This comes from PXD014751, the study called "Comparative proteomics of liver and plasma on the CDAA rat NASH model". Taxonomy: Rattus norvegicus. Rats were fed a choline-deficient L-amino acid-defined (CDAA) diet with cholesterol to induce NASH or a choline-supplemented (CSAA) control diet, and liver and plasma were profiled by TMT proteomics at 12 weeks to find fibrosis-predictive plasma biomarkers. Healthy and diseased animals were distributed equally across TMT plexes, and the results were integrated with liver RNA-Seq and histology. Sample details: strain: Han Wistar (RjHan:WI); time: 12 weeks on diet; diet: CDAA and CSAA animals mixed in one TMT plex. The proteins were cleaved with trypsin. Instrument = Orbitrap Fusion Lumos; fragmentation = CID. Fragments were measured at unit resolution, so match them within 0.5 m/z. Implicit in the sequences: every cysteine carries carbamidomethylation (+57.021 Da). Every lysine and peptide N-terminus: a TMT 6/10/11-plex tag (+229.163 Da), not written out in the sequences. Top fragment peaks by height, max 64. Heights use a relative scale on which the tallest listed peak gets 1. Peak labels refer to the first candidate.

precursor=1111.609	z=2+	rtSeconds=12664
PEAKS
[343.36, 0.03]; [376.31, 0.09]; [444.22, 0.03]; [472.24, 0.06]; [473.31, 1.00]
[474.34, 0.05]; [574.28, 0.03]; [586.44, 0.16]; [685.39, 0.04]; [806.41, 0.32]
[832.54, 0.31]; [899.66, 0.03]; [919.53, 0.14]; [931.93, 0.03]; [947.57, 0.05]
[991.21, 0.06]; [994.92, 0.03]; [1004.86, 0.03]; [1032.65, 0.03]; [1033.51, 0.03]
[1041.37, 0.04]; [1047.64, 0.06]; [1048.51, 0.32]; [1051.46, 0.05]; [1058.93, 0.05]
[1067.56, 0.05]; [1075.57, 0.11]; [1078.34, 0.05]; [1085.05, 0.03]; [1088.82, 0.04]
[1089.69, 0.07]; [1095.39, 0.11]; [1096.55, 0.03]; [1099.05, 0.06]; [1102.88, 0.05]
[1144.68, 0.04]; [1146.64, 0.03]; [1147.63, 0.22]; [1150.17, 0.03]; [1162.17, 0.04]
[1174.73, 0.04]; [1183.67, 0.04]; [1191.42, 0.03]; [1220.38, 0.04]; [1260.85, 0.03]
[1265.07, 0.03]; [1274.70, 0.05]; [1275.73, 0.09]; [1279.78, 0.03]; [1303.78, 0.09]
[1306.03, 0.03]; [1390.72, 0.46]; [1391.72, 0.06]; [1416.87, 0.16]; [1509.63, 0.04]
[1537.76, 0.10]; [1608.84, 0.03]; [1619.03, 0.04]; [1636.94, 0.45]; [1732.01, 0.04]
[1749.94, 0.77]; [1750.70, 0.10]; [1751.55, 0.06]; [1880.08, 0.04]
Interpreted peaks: y(1) = 376.31, y(2) = 473.31, y(3) = 586.44, y(4) = 685.39, y(5) = 832.54, y(6) = 947.57, y(7) = 1075.57, y(8) = 1174.73, y(9) = 1303.78, y(10) = 1416.87, y(14) = 1880.08, b(1) = 343.36, b(2) = 444.22, b(5) = 806.41, b(6) = 919.53, b(7) = 1048.51, b(8) = 1147.63, b(9) = 1275.73, b(10) = 1390.72, b(11) = 1537.76, b(12) = 1636.94, b(13) = 1749.94, b(13)-H2O = 1732.01, a(12) = 1608.84, y(2) isotope = 474.34, b(10) isotope = 1391.72
Proposed sequence: ITSCDIEVQDFVIPK - 0.99
PTMs: only the fixed ones | Chemical formula: C94[13C]8H166N20[15N]2O30S | Calculated mass: 2221.2070 Da | Intensity explained: 76% | Bond coverage: 12 of 14 | Residues the ladder does not order: S3-D5